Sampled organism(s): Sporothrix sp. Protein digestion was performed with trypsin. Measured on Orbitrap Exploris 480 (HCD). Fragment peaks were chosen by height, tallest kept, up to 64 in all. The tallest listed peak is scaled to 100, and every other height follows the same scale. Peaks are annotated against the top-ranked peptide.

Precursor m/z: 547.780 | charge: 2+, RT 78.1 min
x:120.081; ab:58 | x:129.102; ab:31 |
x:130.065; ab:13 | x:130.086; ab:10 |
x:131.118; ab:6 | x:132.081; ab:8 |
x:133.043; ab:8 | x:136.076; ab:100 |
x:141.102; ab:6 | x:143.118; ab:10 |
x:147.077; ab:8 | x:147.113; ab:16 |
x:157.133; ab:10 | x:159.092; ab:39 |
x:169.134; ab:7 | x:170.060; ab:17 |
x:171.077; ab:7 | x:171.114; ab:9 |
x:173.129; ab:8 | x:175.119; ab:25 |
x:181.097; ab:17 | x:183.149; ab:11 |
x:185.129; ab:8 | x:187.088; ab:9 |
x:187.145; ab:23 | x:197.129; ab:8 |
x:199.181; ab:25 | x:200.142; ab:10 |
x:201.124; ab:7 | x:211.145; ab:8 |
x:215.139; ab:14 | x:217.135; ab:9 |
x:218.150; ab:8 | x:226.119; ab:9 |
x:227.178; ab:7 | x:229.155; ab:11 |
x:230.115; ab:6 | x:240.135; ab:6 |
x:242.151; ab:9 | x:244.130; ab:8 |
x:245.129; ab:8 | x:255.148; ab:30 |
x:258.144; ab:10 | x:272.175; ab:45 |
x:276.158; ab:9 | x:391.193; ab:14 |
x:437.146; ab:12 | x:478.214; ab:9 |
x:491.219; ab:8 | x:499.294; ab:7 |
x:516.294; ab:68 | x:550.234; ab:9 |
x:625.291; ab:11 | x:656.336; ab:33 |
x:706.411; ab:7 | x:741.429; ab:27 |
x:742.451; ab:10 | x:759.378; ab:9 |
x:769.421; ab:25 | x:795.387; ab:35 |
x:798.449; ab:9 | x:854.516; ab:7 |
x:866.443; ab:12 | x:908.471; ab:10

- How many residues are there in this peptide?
  It contains 9 residues.

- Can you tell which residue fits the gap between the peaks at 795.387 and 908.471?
  That is a gap of 113.084, so it matches leucine or isoleucine (L/I) (residue mass 113.084).

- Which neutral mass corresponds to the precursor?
  Neutral mass = 2 × (m/z − 1.00728) = 1093.545 Da.

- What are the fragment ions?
  y1 +K = 147.113, y2 +E = 276.158, y4 +SD = 478.214, y7 +GLF = 795.387, y8 +I = 908.471, y1-H2O = 129.102, y1-NH3 = 130.086, y2-H2O = 258.144, a2 = 272.175, immonium F = 120.081, immonium W = 159.092

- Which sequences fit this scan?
  WIGLFSDEK
Estimated probability: 0.99

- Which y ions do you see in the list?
  y1, y2, y4, y7 and y8.

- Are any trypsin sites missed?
  Count: 0.